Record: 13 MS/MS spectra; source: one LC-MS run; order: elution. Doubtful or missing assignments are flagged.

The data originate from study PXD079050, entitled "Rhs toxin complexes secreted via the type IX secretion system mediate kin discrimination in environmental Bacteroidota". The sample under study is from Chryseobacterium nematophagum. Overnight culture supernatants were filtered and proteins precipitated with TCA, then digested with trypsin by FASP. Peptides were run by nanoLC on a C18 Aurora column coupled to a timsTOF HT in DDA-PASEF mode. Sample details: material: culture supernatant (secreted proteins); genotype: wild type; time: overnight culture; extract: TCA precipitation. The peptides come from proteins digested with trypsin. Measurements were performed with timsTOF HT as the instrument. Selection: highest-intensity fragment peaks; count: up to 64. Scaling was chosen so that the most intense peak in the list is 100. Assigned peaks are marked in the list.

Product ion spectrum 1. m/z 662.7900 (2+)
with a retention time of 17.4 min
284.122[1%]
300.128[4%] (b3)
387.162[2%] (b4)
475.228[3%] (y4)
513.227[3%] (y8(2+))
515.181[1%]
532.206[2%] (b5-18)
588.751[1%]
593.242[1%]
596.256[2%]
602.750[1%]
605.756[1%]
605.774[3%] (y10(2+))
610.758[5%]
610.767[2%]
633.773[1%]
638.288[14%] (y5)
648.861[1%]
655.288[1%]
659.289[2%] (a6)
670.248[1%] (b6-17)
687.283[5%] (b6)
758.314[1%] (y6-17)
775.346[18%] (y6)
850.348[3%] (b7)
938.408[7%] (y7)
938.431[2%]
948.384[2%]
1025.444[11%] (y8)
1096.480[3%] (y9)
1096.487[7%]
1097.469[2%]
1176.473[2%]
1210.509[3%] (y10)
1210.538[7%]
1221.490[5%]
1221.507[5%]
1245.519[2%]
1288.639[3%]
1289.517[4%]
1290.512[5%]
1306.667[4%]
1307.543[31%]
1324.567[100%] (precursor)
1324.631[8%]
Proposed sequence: NNASYHYQ[Deamidated]GNR
Est. probability: 0.65
Other possibilities: NNASYHYQGN[Deamidated]R 0.35
Positional isomers that this scan does not fully resolve.

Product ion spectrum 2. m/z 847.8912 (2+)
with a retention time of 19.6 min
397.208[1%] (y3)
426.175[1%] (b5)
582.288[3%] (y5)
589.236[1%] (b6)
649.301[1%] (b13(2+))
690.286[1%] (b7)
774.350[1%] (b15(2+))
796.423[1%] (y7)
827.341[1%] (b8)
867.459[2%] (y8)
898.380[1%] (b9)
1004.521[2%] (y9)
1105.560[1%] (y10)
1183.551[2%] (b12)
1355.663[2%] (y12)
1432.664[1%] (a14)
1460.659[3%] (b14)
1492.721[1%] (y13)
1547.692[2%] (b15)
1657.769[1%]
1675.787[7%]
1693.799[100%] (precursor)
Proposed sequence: GGSHSYTHATIANYSK isolated at M+1
Est. probability: 0.90
Explained intensity: 94%

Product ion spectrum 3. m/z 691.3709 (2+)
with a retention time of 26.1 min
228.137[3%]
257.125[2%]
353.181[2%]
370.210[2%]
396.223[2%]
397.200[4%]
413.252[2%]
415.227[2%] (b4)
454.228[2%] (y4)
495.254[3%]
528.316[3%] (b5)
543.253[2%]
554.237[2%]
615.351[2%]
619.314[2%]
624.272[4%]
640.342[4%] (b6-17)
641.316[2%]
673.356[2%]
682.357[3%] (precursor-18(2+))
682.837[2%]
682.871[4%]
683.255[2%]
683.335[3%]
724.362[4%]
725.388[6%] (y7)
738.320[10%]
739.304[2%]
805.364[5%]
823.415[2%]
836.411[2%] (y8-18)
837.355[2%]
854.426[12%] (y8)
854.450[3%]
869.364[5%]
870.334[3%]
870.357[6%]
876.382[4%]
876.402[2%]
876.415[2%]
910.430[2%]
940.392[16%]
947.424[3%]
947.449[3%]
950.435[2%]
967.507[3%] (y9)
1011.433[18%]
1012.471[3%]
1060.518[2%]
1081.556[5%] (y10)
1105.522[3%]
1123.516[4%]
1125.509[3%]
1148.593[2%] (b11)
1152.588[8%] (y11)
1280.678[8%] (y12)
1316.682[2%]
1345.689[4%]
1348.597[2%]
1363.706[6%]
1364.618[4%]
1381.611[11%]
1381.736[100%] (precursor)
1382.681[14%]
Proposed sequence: TKANIQ[Deamidated]GTLGYSK
Est. probability: 0.99
Explained intensity: 45%; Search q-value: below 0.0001

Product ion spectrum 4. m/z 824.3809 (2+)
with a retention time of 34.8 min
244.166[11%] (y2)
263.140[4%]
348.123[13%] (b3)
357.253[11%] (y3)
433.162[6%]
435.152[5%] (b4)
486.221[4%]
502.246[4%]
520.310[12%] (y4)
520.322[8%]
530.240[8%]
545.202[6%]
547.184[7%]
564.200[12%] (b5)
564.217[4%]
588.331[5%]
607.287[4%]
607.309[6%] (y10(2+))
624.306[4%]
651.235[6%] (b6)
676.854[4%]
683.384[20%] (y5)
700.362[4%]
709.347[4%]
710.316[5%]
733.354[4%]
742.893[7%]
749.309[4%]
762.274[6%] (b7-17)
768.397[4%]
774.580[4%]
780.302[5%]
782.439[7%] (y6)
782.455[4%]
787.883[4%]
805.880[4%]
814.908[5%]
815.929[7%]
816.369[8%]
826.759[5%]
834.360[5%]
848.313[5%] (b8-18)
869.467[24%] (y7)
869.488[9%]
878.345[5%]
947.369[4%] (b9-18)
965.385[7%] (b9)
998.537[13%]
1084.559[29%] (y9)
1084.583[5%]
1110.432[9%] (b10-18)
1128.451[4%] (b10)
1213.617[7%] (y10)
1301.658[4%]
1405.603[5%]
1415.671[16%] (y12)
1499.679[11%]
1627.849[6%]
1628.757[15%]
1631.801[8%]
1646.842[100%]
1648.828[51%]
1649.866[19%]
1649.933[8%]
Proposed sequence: TMDSQ[Deamidated]SQSVYYLPK
Est. probability: 0.90
Other possibilities: TMDSQSQ[Deamidated]SVYYLPK 0.10
Positional isomers that this scan does not fully resolve.
Explained intensity: 35%

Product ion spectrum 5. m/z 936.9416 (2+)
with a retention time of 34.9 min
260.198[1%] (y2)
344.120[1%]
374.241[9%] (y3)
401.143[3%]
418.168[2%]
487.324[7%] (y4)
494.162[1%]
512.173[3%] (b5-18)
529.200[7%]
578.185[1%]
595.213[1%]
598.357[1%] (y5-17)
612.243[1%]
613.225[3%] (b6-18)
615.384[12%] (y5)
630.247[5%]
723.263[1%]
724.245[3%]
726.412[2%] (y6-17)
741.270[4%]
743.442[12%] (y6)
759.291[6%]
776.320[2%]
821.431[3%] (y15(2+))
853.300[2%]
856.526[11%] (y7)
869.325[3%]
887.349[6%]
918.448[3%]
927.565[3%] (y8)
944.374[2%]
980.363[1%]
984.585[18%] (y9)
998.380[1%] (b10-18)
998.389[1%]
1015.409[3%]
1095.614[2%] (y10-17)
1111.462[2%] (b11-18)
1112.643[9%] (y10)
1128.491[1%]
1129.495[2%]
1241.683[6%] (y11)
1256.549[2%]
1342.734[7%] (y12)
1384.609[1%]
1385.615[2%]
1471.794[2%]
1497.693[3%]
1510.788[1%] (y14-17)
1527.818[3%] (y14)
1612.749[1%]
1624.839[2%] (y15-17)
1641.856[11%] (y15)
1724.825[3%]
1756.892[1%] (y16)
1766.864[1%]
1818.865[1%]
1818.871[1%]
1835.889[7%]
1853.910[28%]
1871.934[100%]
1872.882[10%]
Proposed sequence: N[Deamidated]DNGQTEQGALQQLNIK isolated at M+1
Est. probability: 0.90
Explained intensity: 37%

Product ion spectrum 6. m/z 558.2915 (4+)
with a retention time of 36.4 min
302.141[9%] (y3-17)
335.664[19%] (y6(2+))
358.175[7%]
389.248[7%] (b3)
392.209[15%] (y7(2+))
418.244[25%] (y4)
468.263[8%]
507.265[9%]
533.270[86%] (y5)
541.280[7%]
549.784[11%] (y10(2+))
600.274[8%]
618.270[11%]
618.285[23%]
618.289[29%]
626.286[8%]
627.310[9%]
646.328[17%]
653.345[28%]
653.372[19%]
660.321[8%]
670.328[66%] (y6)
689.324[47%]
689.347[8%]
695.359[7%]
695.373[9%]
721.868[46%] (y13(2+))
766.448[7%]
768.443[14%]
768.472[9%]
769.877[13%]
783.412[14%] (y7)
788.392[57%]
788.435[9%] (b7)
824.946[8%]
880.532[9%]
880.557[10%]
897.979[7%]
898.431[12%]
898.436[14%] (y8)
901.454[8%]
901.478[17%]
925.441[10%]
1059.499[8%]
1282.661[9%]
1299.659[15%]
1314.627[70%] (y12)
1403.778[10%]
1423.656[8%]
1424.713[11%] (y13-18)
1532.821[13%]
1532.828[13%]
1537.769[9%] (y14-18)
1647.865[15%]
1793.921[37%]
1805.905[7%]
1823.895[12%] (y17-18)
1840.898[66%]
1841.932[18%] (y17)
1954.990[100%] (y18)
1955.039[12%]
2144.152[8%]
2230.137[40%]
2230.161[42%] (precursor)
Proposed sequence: FKLGN[Deamidated]NLKSESIDIHDVSGR
Est. probability: 0.60
Other possibilities: FKLGNN[Deamidated]LKSESIDIHDVSGR 0.35
Positional isomers that this scan does not fully resolve.

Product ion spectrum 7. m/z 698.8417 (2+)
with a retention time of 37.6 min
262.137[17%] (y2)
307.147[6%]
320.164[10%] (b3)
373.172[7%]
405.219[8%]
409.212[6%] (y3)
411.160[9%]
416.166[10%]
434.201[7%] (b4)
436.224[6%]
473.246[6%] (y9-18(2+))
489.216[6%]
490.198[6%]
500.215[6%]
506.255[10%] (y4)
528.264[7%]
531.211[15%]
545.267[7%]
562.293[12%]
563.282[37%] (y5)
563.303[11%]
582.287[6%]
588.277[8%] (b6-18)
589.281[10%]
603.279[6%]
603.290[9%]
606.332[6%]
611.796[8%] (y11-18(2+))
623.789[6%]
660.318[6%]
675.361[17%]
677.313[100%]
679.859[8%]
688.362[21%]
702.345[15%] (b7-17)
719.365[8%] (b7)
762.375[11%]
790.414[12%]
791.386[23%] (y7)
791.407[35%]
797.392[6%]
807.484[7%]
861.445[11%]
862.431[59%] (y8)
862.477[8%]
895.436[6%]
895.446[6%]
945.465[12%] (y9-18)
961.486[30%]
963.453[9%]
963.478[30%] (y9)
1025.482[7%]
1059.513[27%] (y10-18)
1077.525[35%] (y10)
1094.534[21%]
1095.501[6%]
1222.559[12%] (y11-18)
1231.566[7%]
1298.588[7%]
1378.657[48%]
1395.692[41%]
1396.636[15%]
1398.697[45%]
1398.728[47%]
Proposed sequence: VGYNTAIN[Deamidated]GPFN[Deamidated]K
Est. probability: 0.80

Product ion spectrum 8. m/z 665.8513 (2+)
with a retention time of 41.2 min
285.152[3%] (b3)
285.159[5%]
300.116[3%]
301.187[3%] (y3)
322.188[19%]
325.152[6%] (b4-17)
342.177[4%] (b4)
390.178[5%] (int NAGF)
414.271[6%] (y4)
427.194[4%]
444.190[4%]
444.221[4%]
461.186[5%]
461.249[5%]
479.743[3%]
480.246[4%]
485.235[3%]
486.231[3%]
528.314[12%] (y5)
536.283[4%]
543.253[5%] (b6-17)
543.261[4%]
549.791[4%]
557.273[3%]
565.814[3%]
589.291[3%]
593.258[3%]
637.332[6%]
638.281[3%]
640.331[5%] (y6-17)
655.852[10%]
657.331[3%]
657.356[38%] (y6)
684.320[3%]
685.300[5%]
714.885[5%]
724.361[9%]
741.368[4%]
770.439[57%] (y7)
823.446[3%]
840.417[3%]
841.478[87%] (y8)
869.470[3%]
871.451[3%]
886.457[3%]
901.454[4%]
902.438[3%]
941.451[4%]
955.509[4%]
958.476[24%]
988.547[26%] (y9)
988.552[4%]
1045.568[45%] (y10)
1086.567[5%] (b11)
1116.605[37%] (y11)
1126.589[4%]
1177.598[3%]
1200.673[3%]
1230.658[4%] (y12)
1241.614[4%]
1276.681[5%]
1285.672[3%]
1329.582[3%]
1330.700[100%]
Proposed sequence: VNAGFAIQ[Deamidated]NLGPK isolated at M+1
Est. probability: 0.70
Other possibilities: VN[Deamidated]AGFAIQ[Deamidated]NLGPK 0.15
The extra dalton could be deamidation or an isotope peak.

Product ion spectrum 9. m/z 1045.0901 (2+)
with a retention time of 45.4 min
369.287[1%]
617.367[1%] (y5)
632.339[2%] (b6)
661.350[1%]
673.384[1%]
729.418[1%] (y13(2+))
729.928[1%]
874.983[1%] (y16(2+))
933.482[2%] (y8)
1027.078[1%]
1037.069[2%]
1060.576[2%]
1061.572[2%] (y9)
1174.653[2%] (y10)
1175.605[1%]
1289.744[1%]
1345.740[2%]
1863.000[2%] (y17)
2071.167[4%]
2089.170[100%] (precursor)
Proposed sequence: LINGAYIGILKSNDQ[Deamidated]TIVR
Est. probability: 0.85
Explained intensity: 87%; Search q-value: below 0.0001

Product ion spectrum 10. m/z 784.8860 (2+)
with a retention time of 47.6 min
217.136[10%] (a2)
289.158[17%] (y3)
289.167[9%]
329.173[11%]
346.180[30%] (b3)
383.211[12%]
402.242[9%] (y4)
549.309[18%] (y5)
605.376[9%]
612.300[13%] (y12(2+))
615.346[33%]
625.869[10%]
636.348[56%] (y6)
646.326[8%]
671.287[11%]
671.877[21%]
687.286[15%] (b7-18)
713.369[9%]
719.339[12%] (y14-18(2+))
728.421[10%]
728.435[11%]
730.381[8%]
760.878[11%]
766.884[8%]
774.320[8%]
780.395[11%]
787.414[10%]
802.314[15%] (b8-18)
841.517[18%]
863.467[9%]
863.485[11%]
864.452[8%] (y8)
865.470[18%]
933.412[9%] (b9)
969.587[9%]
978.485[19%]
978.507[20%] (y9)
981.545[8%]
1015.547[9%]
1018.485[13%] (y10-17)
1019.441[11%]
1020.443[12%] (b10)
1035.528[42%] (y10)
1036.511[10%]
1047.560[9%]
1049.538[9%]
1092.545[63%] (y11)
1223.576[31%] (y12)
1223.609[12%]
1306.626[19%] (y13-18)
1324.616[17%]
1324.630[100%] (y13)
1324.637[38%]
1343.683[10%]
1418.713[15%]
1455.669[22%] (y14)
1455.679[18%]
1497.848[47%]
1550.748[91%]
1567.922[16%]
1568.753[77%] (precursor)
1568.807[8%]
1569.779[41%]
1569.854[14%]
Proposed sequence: LMTMGGNN[Deamidated]LSFIGGR
Est. probability: 0.60
Other possibilities: LMTMGGN[Deamidated]NLSFIGGR 0.35
Positional isomers that this scan does not fully resolve.

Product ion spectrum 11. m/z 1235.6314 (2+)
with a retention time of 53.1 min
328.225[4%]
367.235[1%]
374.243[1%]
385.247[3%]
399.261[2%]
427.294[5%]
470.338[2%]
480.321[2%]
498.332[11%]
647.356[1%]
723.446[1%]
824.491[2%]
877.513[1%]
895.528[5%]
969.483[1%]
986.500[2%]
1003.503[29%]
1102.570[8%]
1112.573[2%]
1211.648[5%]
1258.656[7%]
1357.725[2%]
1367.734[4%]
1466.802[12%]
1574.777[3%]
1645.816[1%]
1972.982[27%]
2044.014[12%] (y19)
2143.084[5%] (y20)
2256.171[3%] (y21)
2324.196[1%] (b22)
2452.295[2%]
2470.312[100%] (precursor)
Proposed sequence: TLIVTSPEGVGYQ[Deamidated]YVSDQ[Deamidated]ALSIK
Est. probability: 0.45

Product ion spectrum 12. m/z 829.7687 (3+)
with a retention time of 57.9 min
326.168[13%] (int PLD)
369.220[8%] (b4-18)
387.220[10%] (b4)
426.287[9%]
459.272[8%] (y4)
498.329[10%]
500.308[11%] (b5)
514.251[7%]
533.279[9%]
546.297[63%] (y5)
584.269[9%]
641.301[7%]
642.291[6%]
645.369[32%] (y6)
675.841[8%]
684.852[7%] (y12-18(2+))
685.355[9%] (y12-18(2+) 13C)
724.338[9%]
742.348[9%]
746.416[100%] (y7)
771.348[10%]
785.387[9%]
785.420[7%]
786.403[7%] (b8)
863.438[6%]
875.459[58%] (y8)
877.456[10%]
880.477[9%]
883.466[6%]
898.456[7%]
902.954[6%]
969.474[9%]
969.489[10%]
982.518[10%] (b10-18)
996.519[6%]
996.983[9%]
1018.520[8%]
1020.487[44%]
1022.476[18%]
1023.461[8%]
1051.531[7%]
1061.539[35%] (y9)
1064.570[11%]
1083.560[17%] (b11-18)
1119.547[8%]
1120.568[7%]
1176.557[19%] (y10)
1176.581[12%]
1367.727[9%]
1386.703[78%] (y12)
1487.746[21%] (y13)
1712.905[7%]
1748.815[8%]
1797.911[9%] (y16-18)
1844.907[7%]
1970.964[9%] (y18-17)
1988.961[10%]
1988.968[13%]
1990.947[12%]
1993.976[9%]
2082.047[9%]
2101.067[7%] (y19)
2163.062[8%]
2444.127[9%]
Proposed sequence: LSSVLN[Deamidated]GNLTTPLDWETVSNVAR
Est. probability: 0.70
Other possibilities: LSSVLNGN[Deamidated]LTTPLDWETVSNVAR 0.15; LSSVLNGNLTTPLDWETVSNVAR isolated at M+1 0.10

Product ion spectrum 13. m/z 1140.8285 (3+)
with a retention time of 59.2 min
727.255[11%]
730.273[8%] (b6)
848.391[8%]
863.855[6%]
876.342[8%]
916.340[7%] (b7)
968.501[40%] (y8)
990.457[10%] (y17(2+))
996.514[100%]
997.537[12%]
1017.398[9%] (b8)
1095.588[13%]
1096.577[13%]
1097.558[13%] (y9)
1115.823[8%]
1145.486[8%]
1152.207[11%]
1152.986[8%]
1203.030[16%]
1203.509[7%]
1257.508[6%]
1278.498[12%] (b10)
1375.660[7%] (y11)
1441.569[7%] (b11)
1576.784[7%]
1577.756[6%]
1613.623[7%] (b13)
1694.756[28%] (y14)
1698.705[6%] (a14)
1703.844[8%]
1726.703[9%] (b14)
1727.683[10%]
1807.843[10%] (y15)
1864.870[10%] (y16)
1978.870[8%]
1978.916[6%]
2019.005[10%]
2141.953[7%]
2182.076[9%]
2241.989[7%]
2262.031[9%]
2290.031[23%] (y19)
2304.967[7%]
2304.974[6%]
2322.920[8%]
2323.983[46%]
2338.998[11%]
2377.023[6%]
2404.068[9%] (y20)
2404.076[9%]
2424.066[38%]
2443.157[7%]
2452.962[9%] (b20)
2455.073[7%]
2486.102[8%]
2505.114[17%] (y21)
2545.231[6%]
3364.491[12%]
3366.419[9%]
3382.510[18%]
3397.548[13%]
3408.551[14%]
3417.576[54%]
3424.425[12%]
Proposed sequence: ENQEDNWTNFYDGIN[Deamidated]GFDYEPGYEYVIK
Est. probability: 0.85
Explained intensity: 28%; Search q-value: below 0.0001